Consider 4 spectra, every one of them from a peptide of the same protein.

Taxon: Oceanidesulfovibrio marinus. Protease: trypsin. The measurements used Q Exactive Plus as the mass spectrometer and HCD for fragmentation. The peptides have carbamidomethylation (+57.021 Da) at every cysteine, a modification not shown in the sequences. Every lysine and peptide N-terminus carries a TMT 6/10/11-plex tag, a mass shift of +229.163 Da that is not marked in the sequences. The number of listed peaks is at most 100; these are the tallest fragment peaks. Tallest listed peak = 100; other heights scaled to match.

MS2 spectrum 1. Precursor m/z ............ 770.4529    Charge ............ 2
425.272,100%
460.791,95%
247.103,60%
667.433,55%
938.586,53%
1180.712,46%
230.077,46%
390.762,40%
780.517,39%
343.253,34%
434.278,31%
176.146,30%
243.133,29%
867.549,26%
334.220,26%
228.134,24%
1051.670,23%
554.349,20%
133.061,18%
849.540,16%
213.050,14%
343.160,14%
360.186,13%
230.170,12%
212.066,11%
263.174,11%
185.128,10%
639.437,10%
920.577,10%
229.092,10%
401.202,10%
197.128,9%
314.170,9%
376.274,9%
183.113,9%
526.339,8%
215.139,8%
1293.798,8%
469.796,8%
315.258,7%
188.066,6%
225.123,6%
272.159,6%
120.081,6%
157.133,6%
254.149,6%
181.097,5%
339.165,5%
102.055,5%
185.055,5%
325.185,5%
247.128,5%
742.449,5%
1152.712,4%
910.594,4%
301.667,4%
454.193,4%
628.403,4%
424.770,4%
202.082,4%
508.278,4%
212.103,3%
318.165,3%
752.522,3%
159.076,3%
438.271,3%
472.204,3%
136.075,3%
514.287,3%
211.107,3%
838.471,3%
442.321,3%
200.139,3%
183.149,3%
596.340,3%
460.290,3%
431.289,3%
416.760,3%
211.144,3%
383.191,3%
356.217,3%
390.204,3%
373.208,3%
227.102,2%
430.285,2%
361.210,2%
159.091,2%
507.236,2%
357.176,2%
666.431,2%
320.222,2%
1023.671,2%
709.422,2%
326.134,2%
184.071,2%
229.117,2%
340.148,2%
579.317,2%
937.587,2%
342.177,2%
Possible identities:
  LPNILSALEINN - near certain
Peak labels: 133.061 [y1]; 247.103 [y2]; 360.186 [y3]; 343.253 [b1]; 554.349 [b3]; 667.433 [b4]; 780.517 [b5]; 867.549 [b6]; 938.586 [b7]; 1051.670 [b8]; 1180.712 [b9]; 1293.798 [b10]; 229.092 [y2-H2O]; 230.077 [y2-NH3]; 342.177 [y3-H2O]; 343.160 [y3-NH3]; 472.204 [y4-NH3]; 849.540 [b6-H2O]; 920.577 [b7-H2O]; 315.258 [a1]; 639.437 [a4]; 752.522 [a5]; 910.594 [a7]; 1023.671 [a8]; 1152.712 [a9]; 157.133 [internal AL-CO]; 159.076 [internal SA]; 185.128 [internal AL]; 200.139 [internal NI-CO]; 212.103 [internal PN]; 215.139 [internal LE-CO]; 225.123 [internal LE-H2O]; 228.134 [internal NI]; 243.133 [internal LE]; 254.149 [internal LSA-H2O]; 272.159 [internal LSA]; 314.170 [internal ALE]; 325.185 [internal PNI]; 339.165 [internal EIN-H2O]; 356.217 [internal LEI]; 357.176 [internal EIN]; 401.202 [internal SALE]; 438.271 [internal PNIL]; 596.340 [internal PNILSA]; 102.055 [immonium E]; 230.170 [intact tag]

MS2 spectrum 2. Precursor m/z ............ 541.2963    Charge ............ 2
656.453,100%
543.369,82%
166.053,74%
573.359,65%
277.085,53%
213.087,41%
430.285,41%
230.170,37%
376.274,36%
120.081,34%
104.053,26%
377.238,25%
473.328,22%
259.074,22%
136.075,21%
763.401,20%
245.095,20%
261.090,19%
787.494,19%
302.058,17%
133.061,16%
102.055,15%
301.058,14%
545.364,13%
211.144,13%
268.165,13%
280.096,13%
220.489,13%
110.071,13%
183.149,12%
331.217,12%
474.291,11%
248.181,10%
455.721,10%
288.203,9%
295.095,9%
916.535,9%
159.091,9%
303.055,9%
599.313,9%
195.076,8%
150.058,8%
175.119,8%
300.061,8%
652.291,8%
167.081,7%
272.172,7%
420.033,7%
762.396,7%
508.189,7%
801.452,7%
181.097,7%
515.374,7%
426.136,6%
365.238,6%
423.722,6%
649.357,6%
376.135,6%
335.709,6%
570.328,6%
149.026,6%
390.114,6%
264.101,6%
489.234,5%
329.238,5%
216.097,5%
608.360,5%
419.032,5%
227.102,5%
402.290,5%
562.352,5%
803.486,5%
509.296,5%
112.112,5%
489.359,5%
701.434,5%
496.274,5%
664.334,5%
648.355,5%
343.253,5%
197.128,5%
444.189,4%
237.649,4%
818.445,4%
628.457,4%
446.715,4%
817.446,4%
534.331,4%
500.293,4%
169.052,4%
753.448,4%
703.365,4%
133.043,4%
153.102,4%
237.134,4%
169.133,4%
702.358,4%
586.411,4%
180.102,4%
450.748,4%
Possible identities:
  TVILMEM(ox) - very likely
  TVLIMEM(ox) - long shot
The I/L forms fit the peaks equally well.
Peak labels for the first candidate: 166.053 [y1]; 295.095 [y2]; 426.136 [y3]; 331.217 [b1]; 430.285 [b2]; 543.369 [b3]; 656.453 [b4]; 787.494 [b5]; 916.535 [b6]; 277.085 [y2-H2O]; 402.290 [a2]; 515.374 [a3]; 628.457 [a4]; 509.296 [prec-CH4SO^2+]; 102.055 [immonium E]; 104.053 [immonium M]; 230.170 [intact tag]

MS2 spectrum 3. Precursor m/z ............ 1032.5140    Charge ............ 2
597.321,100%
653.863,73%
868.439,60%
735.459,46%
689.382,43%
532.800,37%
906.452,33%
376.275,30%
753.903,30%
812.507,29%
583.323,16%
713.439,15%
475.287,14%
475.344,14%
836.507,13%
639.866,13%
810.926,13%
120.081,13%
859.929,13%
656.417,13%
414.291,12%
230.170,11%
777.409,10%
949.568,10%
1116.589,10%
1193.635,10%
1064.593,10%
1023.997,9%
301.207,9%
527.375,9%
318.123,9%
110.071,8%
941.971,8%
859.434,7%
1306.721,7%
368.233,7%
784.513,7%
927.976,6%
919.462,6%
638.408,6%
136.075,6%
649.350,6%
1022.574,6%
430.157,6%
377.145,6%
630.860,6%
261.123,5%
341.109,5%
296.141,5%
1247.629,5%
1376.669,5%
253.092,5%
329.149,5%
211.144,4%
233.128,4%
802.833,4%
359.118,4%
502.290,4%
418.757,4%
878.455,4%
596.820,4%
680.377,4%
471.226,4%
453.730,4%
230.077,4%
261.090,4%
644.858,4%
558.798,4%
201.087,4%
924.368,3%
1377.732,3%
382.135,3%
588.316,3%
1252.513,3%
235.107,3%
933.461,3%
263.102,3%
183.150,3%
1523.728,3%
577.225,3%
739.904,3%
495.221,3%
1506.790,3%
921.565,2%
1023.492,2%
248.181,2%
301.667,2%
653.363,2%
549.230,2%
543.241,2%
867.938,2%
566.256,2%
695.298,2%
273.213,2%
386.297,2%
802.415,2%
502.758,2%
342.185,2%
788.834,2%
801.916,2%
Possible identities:
  AILEGVHDELAENDFY - near certain
Peak labels: 329.149 [y2]; 1252.513 [y10]; 301.207 [b1]; 414.291 [b2]; 527.375 [b3]; 656.417 [b4]; 713.439 [b5]; 812.507 [b6]; 949.568 [b7]; 1064.593 [b8]; 532.800 [b8^2+]; 1193.635 [b9]; 597.321 [b9^2+]; 1306.721 [b10]; 653.863 [b10^2+]; 689.382 [b11^2+]; 1506.790 [b12]; 753.903 [b12^2+]; 810.926 [b13^2+]; 868.439 [b14^2+]; 941.971 [b15^2+]; 638.408 [b4-H2O]; 588.316 [b9-H2O^2+]; 644.858 [b10-H2O^2+]; 680.377 [b11-H2O^2+]; 801.916 [b13-H2O^2+]; 802.415 [b13-NH3^2+]; 859.434 [b14-H2O^2+]; 859.929 [b14-NH3^2+]; 933.461 [b15-NH3^2+]; 273.213 [a1]; 386.297 [a2]; 784.513 [a6]; 921.565 [a7]; 1023.997 [prec-NH3^2+]; 201.087 [internal AE]; 230.077 [internal ND]; 235.107 [internal DF-CO]; 253.092 [internal HD]; 263.102 [internal DF]; 341.109 [internal END-H2O]; 359.118 [internal END]; 377.145 [internal NDF]; 382.135 [internal HDE]; 430.157 [internal AEND]; 495.221 [internal HDEL]; 110.071 [immonium H]; 120.081 [immonium F]; 136.075 [immonium Y]; 230.170 [intact tag]

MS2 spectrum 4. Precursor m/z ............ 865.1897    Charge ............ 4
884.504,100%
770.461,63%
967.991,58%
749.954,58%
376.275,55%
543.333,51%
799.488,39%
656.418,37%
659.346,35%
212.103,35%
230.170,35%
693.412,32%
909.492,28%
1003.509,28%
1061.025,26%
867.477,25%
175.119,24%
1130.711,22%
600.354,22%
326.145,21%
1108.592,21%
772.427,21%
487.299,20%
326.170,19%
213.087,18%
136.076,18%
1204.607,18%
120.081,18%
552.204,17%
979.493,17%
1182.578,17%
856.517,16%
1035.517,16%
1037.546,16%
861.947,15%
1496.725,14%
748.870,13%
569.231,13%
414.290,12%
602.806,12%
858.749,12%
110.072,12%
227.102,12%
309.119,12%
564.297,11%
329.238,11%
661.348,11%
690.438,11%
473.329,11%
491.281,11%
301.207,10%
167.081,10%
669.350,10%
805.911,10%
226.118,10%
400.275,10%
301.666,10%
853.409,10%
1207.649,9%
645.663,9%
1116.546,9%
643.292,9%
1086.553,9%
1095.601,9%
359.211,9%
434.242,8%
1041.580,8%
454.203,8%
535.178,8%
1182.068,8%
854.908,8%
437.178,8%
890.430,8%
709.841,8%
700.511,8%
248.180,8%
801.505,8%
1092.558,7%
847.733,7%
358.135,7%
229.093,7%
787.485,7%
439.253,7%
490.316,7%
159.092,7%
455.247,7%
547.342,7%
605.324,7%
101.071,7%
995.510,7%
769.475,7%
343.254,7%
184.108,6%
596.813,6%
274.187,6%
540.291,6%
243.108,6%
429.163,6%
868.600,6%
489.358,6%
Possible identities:
  ALEINNPNNQDAPDLICEVAQHLGDNVVR - near certain
Peak labels: 175.119 [y1]; 274.187 [y2]; 487.299 [y4]; 301.666 [y5^2+]; 659.346 [y6]; 772.427 [y7]; 909.492 [y8]; 455.247 [y8^2+]; 1037.546 [y9]; 1108.592 [y10]; 1207.649 [y11]; 1496.725 [y13]; 748.870 [y13^2+]; 861.947 [y15^2+]; 967.991 [y17^2+]; 645.663 [y17^3+]; 1003.509 [y18^2+]; 1061.025 [y19^2+]; 1182.068 [y21^2+]; 858.749 [y23^3+]; 301.207 [b1]; 414.290 [b2]; 543.333 [b3]; 656.418 [b4]; 770.461 [b5]; 884.504 [b6]; 1095.601 [b8]; 1116.546 [y20-NH3^2+]; 867.477 [b6-NH3]; 184.108 [internal NP-CO]; 212.103 [internal NP]; 213.087 [internal PD]; 229.093 [internal NN]; 243.108 [internal NQ]; 326.145 [internal NNP]; 326.170 [internal PDL]; 358.135 [internal NQD]; 439.253 [internal PDLI]; 454.203 [internal PNNQ]; 569.231 [internal PNNQD]; 101.071 [immonium Q]; 110.072 [immonium H]; 230.170 [intact tag]; 1182.578 [y21^2+ isotope]

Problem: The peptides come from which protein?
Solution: ATP synthase subunit beta (atpD, A0A6P1ZNR4).

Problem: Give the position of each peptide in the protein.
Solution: LPNILSALEINN (25-36), ALEINNPNNQDAPDLICEVAQHLGDNVVR (31-59), TVILMEM (163-169), AILEGVHDELAENDFY (437-452).

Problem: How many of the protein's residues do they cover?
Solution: Together they cover 58 out of 471 residues (12%).